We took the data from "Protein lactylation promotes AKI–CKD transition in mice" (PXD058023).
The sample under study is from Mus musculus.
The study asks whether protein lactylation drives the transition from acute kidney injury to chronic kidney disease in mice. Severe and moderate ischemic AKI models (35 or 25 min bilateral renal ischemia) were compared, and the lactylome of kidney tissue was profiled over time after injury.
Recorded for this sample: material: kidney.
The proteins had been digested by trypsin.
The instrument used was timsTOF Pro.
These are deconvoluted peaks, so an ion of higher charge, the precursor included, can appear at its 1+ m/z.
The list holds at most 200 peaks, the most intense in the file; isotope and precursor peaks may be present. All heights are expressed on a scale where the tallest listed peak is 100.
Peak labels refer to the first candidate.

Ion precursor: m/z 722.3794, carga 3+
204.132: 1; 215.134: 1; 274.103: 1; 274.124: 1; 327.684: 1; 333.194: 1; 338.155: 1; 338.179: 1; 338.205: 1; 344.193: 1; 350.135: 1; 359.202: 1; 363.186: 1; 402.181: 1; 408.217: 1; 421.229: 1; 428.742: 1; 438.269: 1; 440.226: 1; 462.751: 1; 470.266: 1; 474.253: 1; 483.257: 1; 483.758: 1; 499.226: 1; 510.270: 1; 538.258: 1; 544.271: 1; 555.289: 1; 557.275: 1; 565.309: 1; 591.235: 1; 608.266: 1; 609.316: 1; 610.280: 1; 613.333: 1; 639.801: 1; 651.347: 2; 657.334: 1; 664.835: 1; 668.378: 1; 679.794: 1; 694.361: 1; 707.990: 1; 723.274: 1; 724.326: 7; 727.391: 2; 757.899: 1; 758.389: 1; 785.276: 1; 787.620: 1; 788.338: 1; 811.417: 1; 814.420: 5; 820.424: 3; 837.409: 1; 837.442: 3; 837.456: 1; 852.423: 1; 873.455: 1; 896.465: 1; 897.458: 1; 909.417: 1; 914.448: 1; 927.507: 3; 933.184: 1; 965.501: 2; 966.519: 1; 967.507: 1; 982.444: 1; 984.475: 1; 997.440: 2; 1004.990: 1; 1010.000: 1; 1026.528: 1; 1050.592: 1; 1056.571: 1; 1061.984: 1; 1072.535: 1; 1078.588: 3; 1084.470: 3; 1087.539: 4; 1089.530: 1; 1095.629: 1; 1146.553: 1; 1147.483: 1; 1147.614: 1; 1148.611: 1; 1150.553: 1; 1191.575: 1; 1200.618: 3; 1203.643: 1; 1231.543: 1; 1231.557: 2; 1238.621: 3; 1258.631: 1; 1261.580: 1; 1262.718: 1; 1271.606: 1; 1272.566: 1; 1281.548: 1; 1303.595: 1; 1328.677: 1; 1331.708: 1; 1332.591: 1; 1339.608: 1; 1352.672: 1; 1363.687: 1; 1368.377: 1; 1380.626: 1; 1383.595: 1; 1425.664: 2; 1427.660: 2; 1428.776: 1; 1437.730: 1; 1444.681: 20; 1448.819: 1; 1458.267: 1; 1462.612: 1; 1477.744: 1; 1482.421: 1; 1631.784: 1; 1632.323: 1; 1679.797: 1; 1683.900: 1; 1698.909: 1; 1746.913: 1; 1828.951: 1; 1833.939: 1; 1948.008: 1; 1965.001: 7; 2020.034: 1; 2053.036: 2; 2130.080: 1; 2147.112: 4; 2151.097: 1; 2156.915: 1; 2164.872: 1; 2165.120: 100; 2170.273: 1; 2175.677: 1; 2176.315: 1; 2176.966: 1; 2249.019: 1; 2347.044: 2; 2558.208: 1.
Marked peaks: 2165.120 -> p, 1965.001 -> y16, 814.420 -> y7, 1087.539 -> y9, 927.507 -> y8, 820.424 -> b7-NH3, 837.442 -> b7, 1078.588 -> b9, 1238.621 -> b10, 1200.618 -> y10, 965.501 -> b8, 651.347 -> b6, 727.391 -> y6, 1698.909 -> y14, 544.271 -> y9 2+, 538.258 -> b5, 1050.592 -> a9, 483.758 -> b8 2+ 13C, 757.899 -> y12 2+, 483.257 -> b8 2+, 873.455 -> b15 2+, 1026.528 -> y17 2+, 338.179 -> b3, 510.270 -> a5, 474.253 -> b8-H2O 2+, 402.181 -> int QIC[Carbamidomethyl], 333.194 -> y2, 1010.000 -> b17 2+, 1328.677 -> y11, 1477.744 -> b13-H2O
Potential peptides: {"LSHEALK[Carboxymethyl]QIC[Carbamidomethyl]LSGLHSWK": 0.75}
Observed mass: 2164.116 Da